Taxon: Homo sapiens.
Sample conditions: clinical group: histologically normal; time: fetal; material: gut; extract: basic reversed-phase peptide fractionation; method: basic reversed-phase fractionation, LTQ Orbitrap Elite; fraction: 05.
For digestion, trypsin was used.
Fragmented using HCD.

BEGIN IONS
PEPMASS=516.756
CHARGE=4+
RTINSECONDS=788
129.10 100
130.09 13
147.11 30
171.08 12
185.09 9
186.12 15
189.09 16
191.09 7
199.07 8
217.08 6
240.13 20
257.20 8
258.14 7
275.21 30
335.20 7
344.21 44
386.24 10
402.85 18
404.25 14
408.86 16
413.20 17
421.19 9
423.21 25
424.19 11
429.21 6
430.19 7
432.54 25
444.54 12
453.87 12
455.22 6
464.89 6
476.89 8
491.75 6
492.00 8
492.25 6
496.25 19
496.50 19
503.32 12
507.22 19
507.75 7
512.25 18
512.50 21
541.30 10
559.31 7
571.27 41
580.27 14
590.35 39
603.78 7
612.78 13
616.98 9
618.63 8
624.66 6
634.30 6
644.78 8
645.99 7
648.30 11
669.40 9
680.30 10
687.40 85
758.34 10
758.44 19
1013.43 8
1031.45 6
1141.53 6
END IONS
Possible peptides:
- ESGKADRDGDKM[+15.9949]APSVEKK [0.99]
Calculated mass: 2062.9953 Da; From protein: Cytoplasmic dynein 1 heavy chain 1 (DYNC1H1, Q14204); Position in protein: 167-185; Organism: Homo sapiens; Order taken from the database: E1-S2, G3-D10
Peak annotations: 129.10 [y1-H2O], 130.09 [y1-NH3], 147.11 [y1], 185.09 [int PS], 186.12 [int GK], 189.09 [a2], 199.07 [b2-H2O], 217.08 [b2], 240.13 [int EK-H2O], 257.20 [y2-H2O], 258.14 [int EK], 275.21 [y2], 335.20 [y6-H2O 2+], 344.21 [y6 2+], 386.24 [y3-H2O], 404.25 [y3], 413.20 [int PSVE], 421.19 [b8-H2O 2+], 455.22 [b5-H2O], 503.32 [y4], 507.22 [b10-H2O 2+], 512.25 [parent-H2O 4+], 512.50 [parent-NH3 4+], 541.30 [int PSVEK], 571.27 [b11-H2O 2+], 580.27 [b11 2+], 590.35 [y5], 644.78 [b12-H2O 2+], 669.40 [y6-H2O], 680.30 [b13-H2O 2+], 687.40 [y6], 758.44 [y7], 1013.43 [b10-H2O], 1031.45 [b10], 1141.53 [b11-H2O]